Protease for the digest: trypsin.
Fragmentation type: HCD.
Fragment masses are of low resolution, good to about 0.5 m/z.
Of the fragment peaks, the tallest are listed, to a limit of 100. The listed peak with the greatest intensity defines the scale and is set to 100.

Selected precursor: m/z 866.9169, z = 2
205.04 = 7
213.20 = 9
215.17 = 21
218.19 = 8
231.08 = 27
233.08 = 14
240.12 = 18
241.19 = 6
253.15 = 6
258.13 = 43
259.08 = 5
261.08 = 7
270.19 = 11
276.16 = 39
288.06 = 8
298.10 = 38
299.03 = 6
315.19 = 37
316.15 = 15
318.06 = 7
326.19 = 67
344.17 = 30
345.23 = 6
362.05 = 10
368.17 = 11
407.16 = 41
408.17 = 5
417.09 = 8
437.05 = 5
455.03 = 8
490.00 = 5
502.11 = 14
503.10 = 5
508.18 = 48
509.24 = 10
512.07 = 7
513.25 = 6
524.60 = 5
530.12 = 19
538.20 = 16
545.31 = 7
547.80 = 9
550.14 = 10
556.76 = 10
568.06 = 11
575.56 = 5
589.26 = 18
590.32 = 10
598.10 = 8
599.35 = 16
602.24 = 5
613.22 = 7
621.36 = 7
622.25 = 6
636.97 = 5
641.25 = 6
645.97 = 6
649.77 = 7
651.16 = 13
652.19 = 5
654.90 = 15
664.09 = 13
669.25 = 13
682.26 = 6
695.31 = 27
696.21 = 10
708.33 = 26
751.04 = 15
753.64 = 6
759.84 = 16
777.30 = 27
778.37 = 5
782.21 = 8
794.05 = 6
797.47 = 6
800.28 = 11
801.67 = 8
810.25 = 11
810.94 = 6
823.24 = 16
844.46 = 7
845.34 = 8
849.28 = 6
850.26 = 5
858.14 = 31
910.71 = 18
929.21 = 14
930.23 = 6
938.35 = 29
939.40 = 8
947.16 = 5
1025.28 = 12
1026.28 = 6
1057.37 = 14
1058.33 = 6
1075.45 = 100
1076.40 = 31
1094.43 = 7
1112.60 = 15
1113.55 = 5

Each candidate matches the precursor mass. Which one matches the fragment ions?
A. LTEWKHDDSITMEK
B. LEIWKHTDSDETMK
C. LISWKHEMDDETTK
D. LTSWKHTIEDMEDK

A

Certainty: 0.99
Identified fragments: {"215.17": "b2", "258.13": "y2-H2O", "276.16": "y2", "326.19": "b3-H2O", "344.17": "b3", "407.16": "y3", "408.17": "y3 M+1", "508.18": "y4", "509.24": "y4 M+1", "530.12": "b4", "538.20": "y9++", "602.24": "y10++", "621.36": "y5", "641.25": "b5-NH3", "695.31": "y11++", "708.33": "y6", "759.84": "y12++", "777.30": "b6-H2O", "823.24": "y7", "858.14": "precursor-H2O++", "938.35": "y8", "939.40": "y8 M+1", "1075.45": "y9", "1076.40": "y9 M+1", "1094.43": "b9-H2O", "1112.60": "b9", "1113.55": "b9 M+1"}